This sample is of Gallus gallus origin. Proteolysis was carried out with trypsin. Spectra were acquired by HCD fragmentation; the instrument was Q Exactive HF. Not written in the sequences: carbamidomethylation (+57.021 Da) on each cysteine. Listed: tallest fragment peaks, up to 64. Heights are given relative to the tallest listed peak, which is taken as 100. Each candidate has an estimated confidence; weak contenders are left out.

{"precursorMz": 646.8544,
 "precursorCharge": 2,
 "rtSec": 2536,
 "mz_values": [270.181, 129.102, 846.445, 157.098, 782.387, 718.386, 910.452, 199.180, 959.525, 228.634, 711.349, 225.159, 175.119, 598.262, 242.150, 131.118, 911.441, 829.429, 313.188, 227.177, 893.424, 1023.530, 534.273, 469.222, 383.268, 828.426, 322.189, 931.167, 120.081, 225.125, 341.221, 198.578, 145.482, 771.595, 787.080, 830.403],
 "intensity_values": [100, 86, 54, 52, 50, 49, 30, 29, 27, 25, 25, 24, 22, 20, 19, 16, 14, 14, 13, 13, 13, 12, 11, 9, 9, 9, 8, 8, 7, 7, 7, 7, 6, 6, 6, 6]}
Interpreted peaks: 175.119 = y1 +R | 322.189 = y2 +F | 469.222 = y3 +M(ox) | 598.262 = y4 +E | 711.349 = y5 +L | 782.387 = y6 +A | 910.452 = y7 +Q | 1023.530 = y8 +L | 157.098 = b2 +GV | 270.181 = b3 +I | 383.268 = b4 +L | 718.386 = y6-CH4SO | 846.445 = y7-CH4SO | 893.424 = y7-NH3 | 959.525 = y8-CH4SO | 129.102 = a2 | 199.180 = int. IL-CO | 227.177 = int. IL | 242.150 = int. LQ | 313.188 = int. LQA | 120.081 = immonium F
Putative peptide: GVILQALEM(ox)FR, 99%
Theoretical neutral mass: 1291.6958 Da
Backbone bonds with an ion: 9 of 10
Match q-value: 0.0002
Source protein: Meprin A subunit (MEP1A, A0A8V0XT72)
Protein positions: 100-110
Protein's organism: Gallus gallus
Precursor neutral mass: 1291.694 Da
Residues the ladder does not order: G1-V2